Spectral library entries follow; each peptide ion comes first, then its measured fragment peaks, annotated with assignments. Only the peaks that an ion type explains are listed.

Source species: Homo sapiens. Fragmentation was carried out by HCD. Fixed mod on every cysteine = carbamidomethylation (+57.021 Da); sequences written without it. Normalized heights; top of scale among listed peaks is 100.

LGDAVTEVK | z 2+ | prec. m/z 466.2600
mass:129.103 intensity:27 annotation:y1-H2O; mass:130.087 intensity:5 annotation:y1-NH3; mass:143.119 intensity:13 annotation:a2; mass:147.114 intensity:17 annotation:y1; mass:171.114 intensity:22 annotation:b2; mass:173.131 intensity:3 annotation:int VT-CO; mass:183.115 intensity:3 annotation:int VT-H2O; mass:201.125 intensity:4 annotation:int VT; mass:229.119 intensity:2 annotation:int EV; mass:231.098 intensity:5 annotation:int TE;
mass:244.094 intensity:9 annotation:int GDA; mass:246.183 intensity:16 annotation:y2; mass:258.148 intensity:4 annotation:a3; mass:286.142 intensity:18 annotation:b3; mass:312.159 intensity:5 annotation:int VTE-H2O; mass:329.186 intensity:5 annotation:a4; mass:330.167 intensity:3 annotation:int VTE; mass:357.178 intensity:4 annotation:b4; mass:357.218 intensity:3 annotation:y3-H2O; mass:375.228 intensity:3 annotation:y3;
mass:457.262 intensity:3 annotation:parent-H2O²⁺; mass:476.272 intensity:23 annotation:y4; mass:539.283 intensity:4 annotation:b6-H2O; mass:557.302 intensity:13 annotation:b6; mass:575.351 intensity:19 annotation:y5; mass:646.383 intensity:23 annotation:y6; mass:761.411 intensity:42 annotation:y7; mass:800.421 intensity:4 annotation:y8-H2O; mass:818.433 intensity:100 annotation:y8
ID confidence: very likely

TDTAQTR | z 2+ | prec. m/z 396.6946
mass:145.098 intensity:7 annotation:int TA-CO; mass:155.082 intensity:4 annotation:int TA-H2O; mass:158.093 intensity:3 annotation:y1-NH3; mass:173.092 intensity:3 annotation:int TA; mass:175.120 intensity:27 annotation:y1; mass:189.087 intensity:33 annotation:a2; mass:199.071 intensity:4 annotation:b2-H2O; mass:217.082 intensity:45 annotation:b2; mass:259.141 intensity:6 annotation:y2-NH3; mass:276.167 intensity:32 annotation:y2;
mass:279.653 intensity:4 annotation:y5-H2O²⁺; mass:300.119 intensity:4 annotation:b3-H2O; mass:337.167 intensity:14 annotation:y6-H2O²⁺; mass:371.154 intensity:3 annotation:b4-H2O; mass:386.215 intensity:18 annotation:y3-H2O; mass:387.199 intensity:25 annotation:y3-NH3; mass:387.690 intensity:14 annotation:parent-H2O²⁺; mass:404.226 intensity:58 annotation:y3; mass:457.253 intensity:7 annotation:y4-H2O; mass:475.263 intensity:51 annotation:y4;
mass:499.215 intensity:5 annotation:b5-H2O; mass:558.299 intensity:5 annotation:y5-H2O; mass:559.286 intensity:4 annotation:y5-NH3; mass:576.312 intensity:100 annotation:y5; mass:673.327 intensity:51 annotation:y6-H2O; mass:691.337 intensity:34 annotation:y6
ID confidence: near certain

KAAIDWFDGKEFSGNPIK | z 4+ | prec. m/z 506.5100
mass:120.081 intensity:100 annotation:imm F; mass:129.102 intensity:56 annotation:y1-H2O; mass:130.085 intensity:7 annotation:y1-NH3; mass:147.112 intensity:14 annotation:y1; mass:159.091 intensity:75 annotation:imm W; mass:183.112 intensity:5 annotation:b2-NH3; mass:186.123 intensity:7 annotation:int GK; mass:315.167 intensity:7 annotation:int GKE; mass:357.249 intensity:13 annotation:y3; mass:499.286 intensity:50 annotation:b5;
mass:528.317 intensity:8 annotation:y5; mass:538.788 intensity:25 annotation:y10²⁺; mass:587.794 intensity:11 annotation:y11-NH3²⁺; mass:596.303 intensity:69 annotation:y11²⁺; mass:615.342 intensity:14 annotation:y6; mass:669.834 intensity:36 annotation:y12²⁺; mass:685.361 intensity:53 annotation:b6; mass:762.407 intensity:37 annotation:y7; mass:891.451 intensity:43 annotation:y8
ID confidence: near certain

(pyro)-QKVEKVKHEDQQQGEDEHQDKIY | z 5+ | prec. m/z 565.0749
mass:240.135 intensity:39 annotation:b2; mass:244.092 intensity:5 annotation:int DQ; mass:295.165 intensity:26 annotation:y2; mass:339.202 intensity:19 annotation:b3; mass:372.190 intensity:5 annotation:int QDK; mass:402.214 intensity:49 annotation:b10³⁺; mass:444.902 intensity:73 annotation:b11³⁺; mass:457.723 intensity:15 annotation:y7-H2O²⁺; mass:466.728 intensity:28 annotation:y7²⁺; mass:468.246 intensity:14 annotation:b4;
mass:471.780 intensity:12 annotation:b8-H2O²⁺; mass:487.590 intensity:46 annotation:b12³⁺; mass:509.246 intensity:5 annotation:int HQDK; mass:524.243 intensity:15 annotation:y8²⁺; mass:530.277 intensity:15 annotation:b13³⁺; mass:538.290 intensity:5 annotation:y4; mass:545.304 intensity:13 annotation:b9²⁺; mass:561.673 intensity:29 annotation:parent-NH3⁵⁺; mass:561.871 intensity:32 annotation:parent-NH3⁵⁺ isotope; mass:562.070 intensity:22 annotation:parent-NH3⁵⁺ 2nd isotope;
mass:562.272 intensity:6 annotation:parent-NH3⁵⁺ 3rd isotope; mass:588.762 intensity:5 annotation:y9²⁺; mass:593.815 intensity:16 annotation:b10-H2O²⁺; mass:596.342 intensity:5 annotation:b5; mass:602.821 intensity:85 annotation:b10²⁺; mass:617.274 intensity:100 annotation:y10²⁺; mass:649.323 intensity:5 annotation:y5-NH3; mass:657.846 intensity:11 annotation:b11-H2O²⁺; mass:658.337 intensity:17 annotation:b11-NH3²⁺; mass:666.348 intensity:16 annotation:y5;
mass:666.850 intensity:64 annotation:b11²⁺; mass:672.301 intensity:12 annotation:y11-H2O²⁺; mass:672.791 intensity:38 annotation:y11-NH3²⁺; mass:677.403 intensity:6 annotation:b6-H2O; mass:681.302 intensity:14 annotation:y11²⁺; mass:695.409 intensity:14 annotation:b6; mass:722.368 intensity:32 annotation:b12-NH3²⁺; mass:730.879 intensity:51 annotation:b12²⁺; mass:736.823 intensity:16 annotation:y12-NH3²⁺
ID confidence: near certain

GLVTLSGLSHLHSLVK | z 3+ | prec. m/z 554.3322
mass:110.072 intensity:7 annotation:imm H; mass:129.103 intensity:16 annotation:y1-H2O; mass:130.087 intensity:13 annotation:y1-NH3; mass:143.118 intensity:100 annotation:a2; mass:147.113 intensity:25 annotation:y1; mass:171.113 intensity:54 annotation:b2; mass:173.129 intensity:16 annotation:int VT-CO; mass:183.113 intensity:7 annotation:int VT-H2O; mass:201.124 intensity:27 annotation:int VT; mass:215.140 intensity:15 annotation:y4-NH3²⁺;
mass:225.098 intensity:6 annotation:int SH; mass:240.135 intensity:5 annotation:int LSG-H2O; mass:246.182 intensity:19 annotation:y2; mass:258.145 intensity:7 annotation:int LSG; mass:270.182 intensity:16 annotation:b3; mass:338.181 intensity:5 annotation:int LSH; mass:353.220 intensity:7 annotation:b4-H2O; mass:359.266 intensity:5 annotation:y3; mass:371.230 intensity:12 annotation:b4; mass:417.254 intensity:5 annotation:y7²⁺;
mass:437.252 intensity:5 annotation:int HSLV; mass:446.298 intensity:19 annotation:y4; mass:460.770 intensity:10 annotation:y8²⁺; mass:545.823 intensity:24 annotation:y10²⁺; mass:580.334 intensity:7 annotation:y11-H2O²⁺; mass:583.359 intensity:23 annotation:y5; mass:589.340 intensity:74 annotation:y11²⁺; mass:636.878 intensity:7 annotation:y12-H2O²⁺; mass:645.881 intensity:50 annotation:y12²⁺; mass:687.401 intensity:12 annotation:y13-H2O²⁺;
mass:696.406 intensity:73 annotation:y13²⁺; mass:696.907 intensity:80 annotation:y13²⁺ isotope; mass:736.936 intensity:7 annotation:y14-H2O²⁺; mass:745.940 intensity:29 annotation:y14²⁺; mass:746.440 intensity:32 annotation:y14²⁺ isotope; mass:833.500 intensity:17 annotation:y7; mass:920.533 intensity:29 annotation:y8; mass:1090.636 intensity:14 annotation:y10; mass:1177.670 intensity:27 annotation:y11
ID confidence: near certain